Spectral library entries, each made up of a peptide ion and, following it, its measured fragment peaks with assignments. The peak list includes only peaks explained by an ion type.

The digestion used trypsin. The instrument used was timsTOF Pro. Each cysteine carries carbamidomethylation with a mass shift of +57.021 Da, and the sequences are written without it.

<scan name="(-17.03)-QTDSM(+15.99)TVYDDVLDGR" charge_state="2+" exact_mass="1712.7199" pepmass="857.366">
<mass>232.137 347.166 397.132 415.147 460.250 544.169 559.313 562.177 635.229 645.217 663.231 674.343 684.811 744.289 762.292 789.368 952.433 1051.501 1152.555 1299.582</mass>
<ab>6 7 7 6 16 22 11 12 3 59 16 16 4 38 11 36 100 24 8 9</ab>
<assignment>"y2+" "y3+" "b4-H2O+" "b4+" "y4+" "b5-H2O+" "y5+" "b5+" "a6+" "b6-H2O+" "b6+" "y6+" "y12-H2O++" "b7-H2O+" "b7+" "y7+" "y8+" "y9+" "y10+" "y11+"</assignment>
</scan>
How sure: 99%

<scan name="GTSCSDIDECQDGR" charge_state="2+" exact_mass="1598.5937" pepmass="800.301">
<mass>232.136 388.128 450.126 475.227 590.180 608.199 635.256 669.249 677.754 703.263 879.323 992.407 1107.430 1194.462 1441.532 1525.556 1599.593</mass>
<ab>4 9 9 10 10 8 18 7 6 11 49 15 11 19 23 19 100</ab>
<assignment>"y2+" "b4-H2O+" "internal SCSD" "y4+" "b6-H2O+" "b6+" "y5+" "y11-NH3++" "y11++" "b7-H2O+" "y7+" "y8+" "y9+" "y10+" "y12+" "y13-NH3+" "parent+"</assignment>
</scan>
How sure: 99%

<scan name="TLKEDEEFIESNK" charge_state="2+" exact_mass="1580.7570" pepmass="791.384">
<mass>348.187 459.215 472.273 477.227 502.216 587.300 590.309 688.351 716.343 737.380 740.861 782.876 845.381 866.431 995.460 1110.492 1239.534 1367.628 1581.758</mass>
<ab>2 2 3 7 2 3 2 2 7 3 3 6 1 2 4 6 15 56 100</ab>
<assignment>"y3+" "y4-H2O+" "b4+" "y4+" "internal KEDE" "b5+" "y5+" "a6+" "b6+" "y6+" "y12++" "parent-NH3++" "b7+" "y7+" "y8+" "y9+" "y10+" "y11+" "parent+"</assignment>
</scan>
How sure: 99%

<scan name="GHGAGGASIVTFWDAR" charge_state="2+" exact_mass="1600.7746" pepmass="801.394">
<mass>246.152 323.146 508.222 547.256 595.256 690.327 708.340 772.884 773.382 795.374 807.410 894.443 1007.517 1094.561 1165.598 1279.636 1350.678 1407.697 1601.775</mass>
<ab>2 2 3 1 2 2 3 2 2 4 2 7 2 3 4 4 1 8 100</ab>
<assignment>"y2+" "b4+" "b7+" "y4+" "b8+" "b9-H2O+" "b9+" "y15++" "y15++ 13C" "y6+" "b10+" "y7+" "y8+" "y9+" "y10+" "y12+" "y13+" "y14+" "parent+"</assignment>
</scan>
How sure: 99%